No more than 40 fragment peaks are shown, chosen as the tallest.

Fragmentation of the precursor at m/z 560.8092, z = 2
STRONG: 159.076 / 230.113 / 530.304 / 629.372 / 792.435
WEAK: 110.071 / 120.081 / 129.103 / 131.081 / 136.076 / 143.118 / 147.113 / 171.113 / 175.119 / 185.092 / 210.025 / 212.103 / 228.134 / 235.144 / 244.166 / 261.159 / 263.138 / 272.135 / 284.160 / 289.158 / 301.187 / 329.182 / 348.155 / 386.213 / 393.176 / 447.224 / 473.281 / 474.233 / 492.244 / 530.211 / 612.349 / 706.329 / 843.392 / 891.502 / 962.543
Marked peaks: 131.081 -> a2, 136.076 -> imm. Y, 143.118 -> internal AV-CO, 159.076 -> b2, 171.113 -> internal AV, 175.119 -> y1, 212.103 -> b3-H2O, 228.134 -> internal IN, 230.113 -> b3, 235.144 -> internal VY-CO, 263.138 -> internal VY, 272.135 -> y2-NH3, 289.158 -> y2, 301.187 -> a4, 329.182 -> b4, 473.281 -> y4, 474.233 -> b5-H2O, 492.244 -> b5, 530.304 -> y5, 612.349 -> y6-NH3, 629.372 -> y6, 792.435 -> y7, 891.502 -> y8, 962.543 -> y9
Best match: TGAVYVGAINR [99%]
Modifications: none; Bonds covered: 8 of 10; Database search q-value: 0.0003; Neutral mass: 1119.604 Da

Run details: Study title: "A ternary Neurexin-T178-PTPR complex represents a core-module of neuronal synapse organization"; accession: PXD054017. The study covers Mus musculus and Rattus norvegicus. Protease: trypsin.